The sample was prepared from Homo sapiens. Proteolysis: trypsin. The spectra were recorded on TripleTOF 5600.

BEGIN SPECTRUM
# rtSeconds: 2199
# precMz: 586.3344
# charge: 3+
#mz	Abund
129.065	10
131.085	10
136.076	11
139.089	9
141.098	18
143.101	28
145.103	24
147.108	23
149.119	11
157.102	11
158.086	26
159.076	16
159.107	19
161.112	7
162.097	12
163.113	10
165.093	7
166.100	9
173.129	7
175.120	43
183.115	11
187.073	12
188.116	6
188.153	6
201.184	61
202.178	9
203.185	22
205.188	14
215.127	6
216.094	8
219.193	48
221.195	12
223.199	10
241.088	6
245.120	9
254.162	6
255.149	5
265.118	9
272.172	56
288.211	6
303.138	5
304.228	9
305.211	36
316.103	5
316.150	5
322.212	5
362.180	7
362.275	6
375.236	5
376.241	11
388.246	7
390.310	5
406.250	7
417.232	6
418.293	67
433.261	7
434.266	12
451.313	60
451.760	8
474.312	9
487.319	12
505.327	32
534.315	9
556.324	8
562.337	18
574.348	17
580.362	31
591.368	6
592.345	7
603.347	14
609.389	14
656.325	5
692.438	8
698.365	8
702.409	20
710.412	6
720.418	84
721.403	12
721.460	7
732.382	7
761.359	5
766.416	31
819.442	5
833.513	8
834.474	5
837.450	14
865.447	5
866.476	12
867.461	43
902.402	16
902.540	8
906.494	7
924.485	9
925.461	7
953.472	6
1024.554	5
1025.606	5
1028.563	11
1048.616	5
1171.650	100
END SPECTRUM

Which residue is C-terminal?
Lysine, written K.

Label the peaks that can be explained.
int SAG 216.094, intact tag 305.211, b1 418.293, y1 451.313, b2-H2O 487.319, b2 505.327, y2-H2O 562.337, b3-H2O 574.348, y2 580.362, b3 592.345, b4-H2O 702.409, b4 720.418, y4 766.416, y5-H2O 819.442, b5 833.513, y5 837.450, b6-H2O 902.540, y6-H2O 906.494, y6 924.485

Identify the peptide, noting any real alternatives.
1) (+304.21)-LSSQISAGEEK(+304.21) (0.99)

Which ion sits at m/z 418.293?
The peak at m/z 418.293 comes from b1, that is, the first residue (L), charge 1+.